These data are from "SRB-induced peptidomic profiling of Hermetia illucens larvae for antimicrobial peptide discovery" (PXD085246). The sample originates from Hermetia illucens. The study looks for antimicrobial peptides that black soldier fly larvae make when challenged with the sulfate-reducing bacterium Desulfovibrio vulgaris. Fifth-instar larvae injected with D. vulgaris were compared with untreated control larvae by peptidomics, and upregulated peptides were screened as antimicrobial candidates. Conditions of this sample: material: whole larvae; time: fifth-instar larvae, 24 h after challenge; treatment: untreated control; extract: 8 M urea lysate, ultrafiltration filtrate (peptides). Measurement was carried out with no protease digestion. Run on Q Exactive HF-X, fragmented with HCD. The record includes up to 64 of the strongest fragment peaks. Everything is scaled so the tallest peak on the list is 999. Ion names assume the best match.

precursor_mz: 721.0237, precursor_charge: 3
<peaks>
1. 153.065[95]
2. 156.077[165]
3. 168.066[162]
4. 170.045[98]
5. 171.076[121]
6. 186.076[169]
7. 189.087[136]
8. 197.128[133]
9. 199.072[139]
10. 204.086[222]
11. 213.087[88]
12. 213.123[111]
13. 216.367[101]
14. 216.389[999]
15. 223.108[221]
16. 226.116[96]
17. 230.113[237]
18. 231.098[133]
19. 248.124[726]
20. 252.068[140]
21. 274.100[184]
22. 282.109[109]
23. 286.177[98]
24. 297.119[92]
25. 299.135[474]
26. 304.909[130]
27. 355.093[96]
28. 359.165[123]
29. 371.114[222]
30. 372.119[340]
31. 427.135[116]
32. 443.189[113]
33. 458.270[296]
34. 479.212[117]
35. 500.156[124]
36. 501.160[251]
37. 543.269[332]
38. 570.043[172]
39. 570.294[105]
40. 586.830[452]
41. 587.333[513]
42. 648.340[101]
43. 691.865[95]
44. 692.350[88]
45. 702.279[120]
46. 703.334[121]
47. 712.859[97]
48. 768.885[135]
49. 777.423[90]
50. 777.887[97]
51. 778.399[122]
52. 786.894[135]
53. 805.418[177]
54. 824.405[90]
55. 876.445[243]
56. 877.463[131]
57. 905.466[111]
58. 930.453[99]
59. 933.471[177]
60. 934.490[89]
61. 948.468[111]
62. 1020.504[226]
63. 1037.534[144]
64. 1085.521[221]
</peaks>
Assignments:
y2 +TQ 248.124
y5 +SGS 479.212
y18^2+ 930.453
b2 +TS 189.087
b4 +IR 458.270
b7 +PSY 805.418
b8 +A 876.445
b9 +G 933.471
b10 +S 1020.504
b12^2+ +KF 648.340
b13^2+ +S 691.865
b15^2+ +AT 777.887
y2-18 230.113
y2-17 231.098
b2-18 171.076
b15-18^2+ 768.885
b19-18^2+ 948.468
a7 777.423
Peptide call: TSIRPSYAGSKFSATQSGSTQ
Probability correct: 99%
PTMs: none
Chemical formula: C91H145N27O34
Error: +2.1 ppm
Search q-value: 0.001
Taxon: Hermetia illucens
Precursor neutral mass: 2160.049 Da
Residues whose order the peaks leave open: T1-S2, P5-Y7, K11-F12, A14-T15, S17-S19, T20-Q21